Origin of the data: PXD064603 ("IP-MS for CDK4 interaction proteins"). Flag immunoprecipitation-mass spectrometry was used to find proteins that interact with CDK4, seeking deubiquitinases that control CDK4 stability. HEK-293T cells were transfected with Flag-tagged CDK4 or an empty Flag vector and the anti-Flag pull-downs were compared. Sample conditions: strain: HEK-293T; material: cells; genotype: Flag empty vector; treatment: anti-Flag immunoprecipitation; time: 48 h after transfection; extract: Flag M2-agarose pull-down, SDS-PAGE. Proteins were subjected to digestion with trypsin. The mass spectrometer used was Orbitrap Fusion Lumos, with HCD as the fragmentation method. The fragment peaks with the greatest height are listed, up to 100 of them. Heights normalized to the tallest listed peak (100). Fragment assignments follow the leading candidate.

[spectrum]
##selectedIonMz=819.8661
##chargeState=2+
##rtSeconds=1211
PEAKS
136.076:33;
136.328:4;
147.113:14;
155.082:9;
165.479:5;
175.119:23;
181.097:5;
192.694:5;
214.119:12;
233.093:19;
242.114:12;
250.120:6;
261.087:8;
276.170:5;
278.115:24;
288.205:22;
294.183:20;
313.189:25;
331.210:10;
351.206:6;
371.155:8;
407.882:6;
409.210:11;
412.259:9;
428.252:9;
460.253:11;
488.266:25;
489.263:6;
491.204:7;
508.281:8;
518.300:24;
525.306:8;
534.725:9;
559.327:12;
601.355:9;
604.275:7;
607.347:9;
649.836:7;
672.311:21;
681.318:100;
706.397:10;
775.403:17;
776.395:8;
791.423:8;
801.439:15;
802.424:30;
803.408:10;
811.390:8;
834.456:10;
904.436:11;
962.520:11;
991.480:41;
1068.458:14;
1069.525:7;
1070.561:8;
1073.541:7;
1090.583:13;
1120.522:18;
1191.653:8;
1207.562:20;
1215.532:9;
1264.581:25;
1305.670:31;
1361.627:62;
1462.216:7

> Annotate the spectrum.
136.076,imm(Y)
147.113,y1
155.082,int. PG
242.114,int. PGS
250.120,a2
261.087,b2-17
278.115,b2
294.183,y2
488.266,y4
601.355,y5
604.275,y10(2+)
672.311,y12-18(2+)
681.318,y12(2+)
775.403,y6
904.436,y7
991.480,y8
1120.522,y9
1207.562,y10
1264.581,y11
1361.627,y12

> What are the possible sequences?
YNPGSESEC[+71.0371]IGHFK (prob. 90%)

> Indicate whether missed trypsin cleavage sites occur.
No, none.

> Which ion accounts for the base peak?
For m/z 681.318, the assignment is y12(2+): the last 12 residues (PGSESECIGHFK), charge 2+.

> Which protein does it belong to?
DnaJ homolog subfamily C member 13 (DNAJC13, O75165), residues 1762 to 1775.

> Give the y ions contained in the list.
y1, y2, y4, y5, y6, y7, y8, y9, y10, y11 and y12.